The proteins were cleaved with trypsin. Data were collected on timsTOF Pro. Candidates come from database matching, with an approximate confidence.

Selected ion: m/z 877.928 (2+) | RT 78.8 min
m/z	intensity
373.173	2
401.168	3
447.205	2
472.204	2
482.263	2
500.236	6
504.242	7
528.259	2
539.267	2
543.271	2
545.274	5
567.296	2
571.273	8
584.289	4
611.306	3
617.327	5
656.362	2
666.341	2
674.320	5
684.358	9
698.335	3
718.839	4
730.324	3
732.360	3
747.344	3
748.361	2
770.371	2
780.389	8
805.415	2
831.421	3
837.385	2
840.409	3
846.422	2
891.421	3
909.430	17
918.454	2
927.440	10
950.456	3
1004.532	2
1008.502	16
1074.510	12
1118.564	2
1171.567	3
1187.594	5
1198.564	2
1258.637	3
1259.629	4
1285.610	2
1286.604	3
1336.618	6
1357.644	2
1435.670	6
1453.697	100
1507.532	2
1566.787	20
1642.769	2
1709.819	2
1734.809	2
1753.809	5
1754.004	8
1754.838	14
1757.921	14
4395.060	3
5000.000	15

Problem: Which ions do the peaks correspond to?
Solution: 504.242 (y4); 545.274 (int(PANYV)); 584.289 (b6); 617.327 (y5); 674.320 (int(PANYVE)); 718.839 (y12-NH3++); 730.324 (b7-NH3); 747.344 (b7); 780.389 (y6); 840.409 (y14-H2O++); 846.422 (b8); 891.421 (y7-H2O); 909.430 (y7); 1008.502 (y8); 1171.567 (y9); 1285.610 (y10); 1286.604 (y10 iso1); 1453.697 (y12); 1566.787 (y13); 1754.838 (precursor)

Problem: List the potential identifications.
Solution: GMIPANYVEYIRDDV - 99%

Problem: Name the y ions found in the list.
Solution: y4, y5, y6, y7, y8, y9, y10, y12 and y13.

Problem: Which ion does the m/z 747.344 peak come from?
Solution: m/z 747.344 = b7; the first 7 residues (GMIPANY), charge 1+.

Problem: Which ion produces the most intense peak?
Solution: mz=1453.697; ion=y12; description=the last 12 residues (PANYVEYIRDDV), charge 1+

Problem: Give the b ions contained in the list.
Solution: b6, b7 and b8.